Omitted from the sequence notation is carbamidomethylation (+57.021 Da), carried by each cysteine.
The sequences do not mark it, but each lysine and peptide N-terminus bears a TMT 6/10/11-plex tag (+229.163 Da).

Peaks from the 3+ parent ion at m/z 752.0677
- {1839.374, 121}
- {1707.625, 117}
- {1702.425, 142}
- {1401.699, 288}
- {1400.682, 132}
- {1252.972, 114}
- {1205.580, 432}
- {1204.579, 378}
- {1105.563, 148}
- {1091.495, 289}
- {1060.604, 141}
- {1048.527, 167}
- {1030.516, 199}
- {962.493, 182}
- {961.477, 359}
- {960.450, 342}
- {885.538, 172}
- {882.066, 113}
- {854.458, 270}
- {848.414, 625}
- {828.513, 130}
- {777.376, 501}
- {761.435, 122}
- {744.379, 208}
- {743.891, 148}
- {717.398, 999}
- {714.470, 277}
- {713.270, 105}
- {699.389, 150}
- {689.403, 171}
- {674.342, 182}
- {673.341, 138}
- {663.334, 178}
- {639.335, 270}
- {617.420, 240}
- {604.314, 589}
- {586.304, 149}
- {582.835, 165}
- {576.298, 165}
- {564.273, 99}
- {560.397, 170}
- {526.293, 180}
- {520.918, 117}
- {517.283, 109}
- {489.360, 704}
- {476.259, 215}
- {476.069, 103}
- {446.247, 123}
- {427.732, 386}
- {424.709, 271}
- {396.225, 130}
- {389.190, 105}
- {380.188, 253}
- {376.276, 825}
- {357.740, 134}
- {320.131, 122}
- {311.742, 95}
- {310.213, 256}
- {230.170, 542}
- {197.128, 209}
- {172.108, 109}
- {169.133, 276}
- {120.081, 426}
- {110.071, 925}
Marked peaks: y1 +K 376.276, y2 +I 489.360, y3 +A 560.397, y4 +G 617.420, y5 +P 714.470, y5(2+) 357.740, y7 +GG 828.513, y8 +G 885.538, b4 576.298, b5 +S 663.334, b6 +N 777.376, b7 +A 848.414, b9 +LS 1048.527, b9-18 1030.516, imm. F 120.081, intact tag 230.170
Rank 1: GTMGSNALSFSSGGGPGAIK, confident
Precursor mass error: -0.7 ppm; Bonds covered: 12 of 19; Organism: Felis catus

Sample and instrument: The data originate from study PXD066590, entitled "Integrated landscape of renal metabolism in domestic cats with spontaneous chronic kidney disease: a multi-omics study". The sample material stems from Felis catus. Sample conditions: material: kidney medulla. Digestion of the proteins employed trypsin. Measured on Orbitrap Fusion Lumos.